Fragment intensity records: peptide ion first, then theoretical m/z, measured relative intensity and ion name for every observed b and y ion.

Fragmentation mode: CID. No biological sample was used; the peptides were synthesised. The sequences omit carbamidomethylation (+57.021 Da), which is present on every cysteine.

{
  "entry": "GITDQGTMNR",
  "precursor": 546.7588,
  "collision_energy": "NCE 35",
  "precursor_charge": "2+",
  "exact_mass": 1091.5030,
  "masses": [171.113, 175.119, 272.160, 289.162, 353.669, 387.187, 411.182, 420.202, 461.706, 515.246, 518.248, 521.250, 572.267, 578.271, 673.315, 706.330, 804.356, 821.357, 918.399, 922.405],
  "heights": [5, 2, 8, 8, 4, 7, 1, 15, 76, 100, 1, 10, 3, 42, 6, 22, 8, 19, 4, 27],
  "assignment": ["b2", "y1", "b3", "y2", "y6 2+", "b4", "y7 2+", "y3", "y8 2+", "b5", "y9 2+", "y4", "b6", "y5", "b7", "y6", "b8", "y7", "b9", "y8"]
}

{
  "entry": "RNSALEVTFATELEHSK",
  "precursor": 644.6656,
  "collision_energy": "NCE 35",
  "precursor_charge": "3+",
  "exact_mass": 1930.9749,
  "masses": [215.114, 234.145, 271.151, 271.656, 307.169, 336.177, 358.183, 371.204, 371.690, 385.711, 422.214, 429.220, 436.235, 457.733, 500.246, 509.769, 531.267, 542.305, 545.288, 581.791, 595.812, 613.330, 631.325, 660.333, 671.347, 695.846, 716.875, 742.373, 752.388, 770.416, 781.396, 787.907, 831.423, 843.421, 849.926, 871.463, 888.444, 893.442, 914.458, 1018.532, 1061.526, 1089.569, 1162.574, 1190.616, 1261.642, 1561.786],
  "heights": [1, 10, 2, 5, 2, 8, 10, 20, 11, 17, 15, 9, 51, 15, 72, 14, 47, 24, 29, 45, 31, 81, 25, 17, 86, 8, 8, 57, 27, 72, 16, 11, 13, 100, 51, 62, 14, 39, 67, 17, 47, 16, 12, 1, 1, 3],
  "assignment": ["b4 2+", "y2", "b2", "b5 2+", "y5 2+", "b6 2+", "b3", "y3", "y6 2+", "b7 2+", "y7 2+", "b4", "b8 2+", "y8 2+", "y4", "b9 2+", "y9 2+", "b5", "b10 2+", "y10 2+", "b11 2+", "y5", "y11 2+", "b12 2+", "b6", "y12 2+", "b13 2+", "y6", "y13 2+", "b7", "b14 2+", "y14 2+", "y15 2+", "y7", "b15 2+", "b8", "y16 2+", "b16 2+", "y8", "b9", "y9", "b10", "y10", "b11", "y11", "b14"]
}

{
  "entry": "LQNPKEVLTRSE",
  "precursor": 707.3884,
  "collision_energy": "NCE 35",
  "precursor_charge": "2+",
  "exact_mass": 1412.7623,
  "masses": [242.150, 356.193, 391.194, 461.771, 481.269, 492.241, 512.295, 529.796, 581.341, 586.817, 590.346, 605.325, 633.862, 650.846, 809.452, 833.436, 922.536, 961.531, 1023.583, 1058.584, 1172.627],
  "heights": [11, 11, 9, 2, 18, 13, 2, 18, 7, 67, 27, 31, 11, 16, 9, 36, 7, 9, 2, 100, 33],
  "assignment": ["b2", "b3", "y3", "b8 2+", "y8 2+", "y4", "b9 2+", "y9 2+", "b5", "y10 2+", "b10 2+", "y5", "b11 2+", "y11 2+", "b7", "y7", "b8", "y8", "b9", "y9", "y10"]
}

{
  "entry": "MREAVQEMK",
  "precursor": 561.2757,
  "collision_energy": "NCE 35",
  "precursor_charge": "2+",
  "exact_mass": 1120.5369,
  "masses": [278.153, 288.149, 358.181, 407.196, 417.191, 422.703, 488.229, 535.254, 587.297, 634.323, 705.360, 715.356, 834.403, 844.398, 975.439],
  "heights": [32, 3, 2, 4, 3, 6, 4, 5, 15, 2, 4, 19, 8, 100, 36],
  "assignment": ["y2", "b2", "b6 2+", "y3", "b3", "b7 2+", "b4", "y4", "b5", "y5", "y6", "b6", "y7", "b7", "b8"]
}